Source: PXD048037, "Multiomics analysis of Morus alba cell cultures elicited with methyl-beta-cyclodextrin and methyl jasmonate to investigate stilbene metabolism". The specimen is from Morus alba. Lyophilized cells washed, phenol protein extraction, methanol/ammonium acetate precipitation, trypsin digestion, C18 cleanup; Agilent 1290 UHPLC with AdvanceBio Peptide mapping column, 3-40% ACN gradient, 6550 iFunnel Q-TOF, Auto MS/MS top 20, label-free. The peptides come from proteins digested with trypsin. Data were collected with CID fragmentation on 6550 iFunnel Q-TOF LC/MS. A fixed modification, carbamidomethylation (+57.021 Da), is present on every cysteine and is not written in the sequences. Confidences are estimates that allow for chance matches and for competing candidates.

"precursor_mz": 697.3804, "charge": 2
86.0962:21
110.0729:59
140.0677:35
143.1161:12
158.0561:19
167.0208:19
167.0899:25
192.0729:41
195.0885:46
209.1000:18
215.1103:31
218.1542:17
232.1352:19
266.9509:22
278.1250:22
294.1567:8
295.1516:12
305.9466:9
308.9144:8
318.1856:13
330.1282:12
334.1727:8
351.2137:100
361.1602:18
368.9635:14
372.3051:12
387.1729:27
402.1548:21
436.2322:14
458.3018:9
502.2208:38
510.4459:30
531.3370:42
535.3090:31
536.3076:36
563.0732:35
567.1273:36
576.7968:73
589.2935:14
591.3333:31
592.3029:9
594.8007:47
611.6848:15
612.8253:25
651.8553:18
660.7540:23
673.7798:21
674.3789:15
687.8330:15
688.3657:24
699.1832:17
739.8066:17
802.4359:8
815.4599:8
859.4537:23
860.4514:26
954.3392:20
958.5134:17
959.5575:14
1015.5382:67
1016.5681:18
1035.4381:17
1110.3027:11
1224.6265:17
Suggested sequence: GIAHGVGQSEILGR (0.90)
Modifications: none
Chemical formula: C59H100N20O19
Theoretical neutral mass: 1392.7474 Da
Share of listed intensity explained: 27%
Observed mass: 1392.746 Da
Assignments:
86.0962:21 immonium L/I
110.0729:59 immonium H
140.0677:35 unknown
143.1161:12 a2
158.0561:19 unknown
167.0208:19 unknown
167.0899:25 unknown
192.0729:41 unknown
195.0885:46 unknown
209.1000:18 unknown
215.1103:31 y2-NH3
218.1542:17 unknown
232.1352:19 y2
266.9509:22 unknown
278.1250:22 unknown
294.1567:8 unknown
295.1516:12 unknown
305.9466:9 unknown
308.9144:8 unknown
318.1856:13 unknown
330.1282:12 unknown
334.1727:8 unknown
351.2137:100 unknown
361.1602:18 unknown
368.9635:14 unknown
372.3051:12 unknown
387.1729:27 unknown
402.1548:21 unknown
436.2322:14 b5
458.3018:9 y4
502.2208:38 unknown
510.4459:30 unknown
531.3370:42 unknown
535.3090:31 b6
536.3076:36 unknown
563.0732:35 unknown
567.1273:36 unknown
576.7968:73 y11++
589.2935:14 unknown
591.3333:31 unknown
592.3029:9 unknown
594.8007:47 unknown
611.6848:15 unknown
612.8253:25 unknown
651.8553:18 unknown
660.7540:23 unknown
673.7798:21 unknown
674.3789:15 y6
687.8330:15 unknown
688.3657:24 prec-H2O++
699.1832:17 unknown
739.8066:17 unknown
802.4359:8 y7
815.4599:8 unknown
859.4537:23 y8
860.4514:26 unknown
954.3392:20 unknown
958.5134:17 y9
959.5575:14 unknown
1015.5382:67 y10
1016.5681:18 unknown
1035.4381:17 unknown
1110.3027:11 unknown
1224.6265:17 unknown